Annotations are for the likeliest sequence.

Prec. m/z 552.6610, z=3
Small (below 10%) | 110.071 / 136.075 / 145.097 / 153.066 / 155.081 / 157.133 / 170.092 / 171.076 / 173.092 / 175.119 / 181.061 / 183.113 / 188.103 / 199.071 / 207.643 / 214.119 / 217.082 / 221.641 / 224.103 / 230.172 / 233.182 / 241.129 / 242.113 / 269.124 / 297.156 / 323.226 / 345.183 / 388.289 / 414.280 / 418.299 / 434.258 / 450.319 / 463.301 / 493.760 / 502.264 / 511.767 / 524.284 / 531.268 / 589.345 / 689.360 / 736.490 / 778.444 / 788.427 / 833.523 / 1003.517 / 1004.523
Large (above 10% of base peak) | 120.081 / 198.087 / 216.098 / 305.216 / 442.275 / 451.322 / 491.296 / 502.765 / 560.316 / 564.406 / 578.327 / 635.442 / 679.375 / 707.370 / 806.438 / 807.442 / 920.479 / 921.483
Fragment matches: 145.097 [internal TA-CO], 155.081 [internal TA-H2O], 173.092 [internal TA], 188.103 [internal NT-CO], 198.087 [internal NT-H2O], 199.071 [internal SE-H2O], 214.119 [internal VN], 216.098 [internal NT], 217.082 [internal SE], 305.216 [whole tag], 451.322 [y1], 463.301 [a1], 491.296 [b1], 560.316 [b2-H2O], 564.406 [y2], 578.327 [b2], 635.442 [y3], 679.375 [a3], 689.360 [b3-H2O], 707.370 [b3], 736.490 [y4], 778.444 [a4], 788.427 [b4-H2O], 806.438 [b4], 920.479 [b5], 1003.517 [b6-H2O]
Leading candidate: [+304.2071]-WSEVNTAIK[+304.2071], secure, 99%
Mods: a TMTpro tag on the N-terminus and a TMTpro tag on K9; Chemical formula: C63[13C]14H124N14[15N]4O21; Mass error: +4.4 ppm; Backbone bonds with an ion: 8 of 8; Species: Homo sapiens; Order not shown by the fragments: none

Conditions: The sample analysed here came from Homo sapiens. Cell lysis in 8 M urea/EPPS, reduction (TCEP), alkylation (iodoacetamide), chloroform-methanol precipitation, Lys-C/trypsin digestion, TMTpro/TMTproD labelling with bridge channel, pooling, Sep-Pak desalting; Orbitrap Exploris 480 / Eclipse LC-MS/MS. Sample details: material: cells. The digest was prepared with trypsin. The spectra were recorded with HCD fragmentation.